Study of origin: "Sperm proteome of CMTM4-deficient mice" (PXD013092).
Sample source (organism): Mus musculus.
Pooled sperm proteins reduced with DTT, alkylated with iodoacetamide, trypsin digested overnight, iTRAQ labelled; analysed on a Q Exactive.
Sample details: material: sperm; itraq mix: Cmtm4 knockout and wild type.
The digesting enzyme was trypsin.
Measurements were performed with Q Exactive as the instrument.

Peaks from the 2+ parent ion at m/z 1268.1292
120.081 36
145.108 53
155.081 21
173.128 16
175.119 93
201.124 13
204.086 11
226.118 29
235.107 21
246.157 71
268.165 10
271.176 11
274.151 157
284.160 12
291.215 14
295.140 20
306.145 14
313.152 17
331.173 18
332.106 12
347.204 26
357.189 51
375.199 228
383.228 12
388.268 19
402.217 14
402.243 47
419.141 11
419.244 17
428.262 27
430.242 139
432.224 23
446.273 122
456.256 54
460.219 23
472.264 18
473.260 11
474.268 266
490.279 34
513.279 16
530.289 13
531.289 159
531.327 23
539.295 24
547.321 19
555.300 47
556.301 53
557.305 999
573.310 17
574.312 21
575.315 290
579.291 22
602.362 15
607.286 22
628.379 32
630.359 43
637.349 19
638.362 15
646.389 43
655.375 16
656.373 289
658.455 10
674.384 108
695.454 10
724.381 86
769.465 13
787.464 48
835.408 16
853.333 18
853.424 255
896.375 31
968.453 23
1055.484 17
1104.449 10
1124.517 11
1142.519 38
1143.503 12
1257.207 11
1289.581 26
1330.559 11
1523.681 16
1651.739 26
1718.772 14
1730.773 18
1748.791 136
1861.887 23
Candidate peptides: {"(itraq4)-ETVTVLPGASFFSSDESFAMIR": 0.99}
Formula: C111[13C]3H175N26[15N]O36S; Monoisotopic mass: 2534.2485 Da; Error: -1.8 ppm; Explained intensity: 79%; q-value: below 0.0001; Order not shown by the fragments: G8-A9, S10-F11, M20-I21
Peak identities:
  175.119 y1
  419.244 y3
  490.279 y4
  637.349 y5
  724.381 y6
  853.424 y7
  968.453 y8
  1055.484 y9
  1142.519 y10
  1289.581 y11
  1523.681 y13
  1651.739 y15
  1748.791 y16
  1861.887 y17
  274.151 b1
  375.199 b2
  474.268 b3
  575.315 b4
  674.384 b5
  787.464 b6
  271.176 y2-NH3
  402.217 y3-NH3
  835.408 y7-H2O
  1730.773 y16-H2O
  357.189 b2-H2O
  456.256 b3-H2O
  557.305 b4-H2O
  656.373 b5-H2O
  769.465 b6-H2O
  246.157 a1
  347.204 a2
  446.273 a3
  547.321 a4
  646.389 a5
  155.081 internal PG
  173.128 internal TV-CO
  201.124 internal TV
  226.118 internal PGA
  235.107 internal SF
  268.165 internal LPG
  306.145 internal ASF
  313.152 internal PGAS
  332.106 internal SDE
  419.141 internal SSDE
  460.219 internal PGASF
  607.286 internal PGASFF
  120.081 immonium F
  145.108 tag ion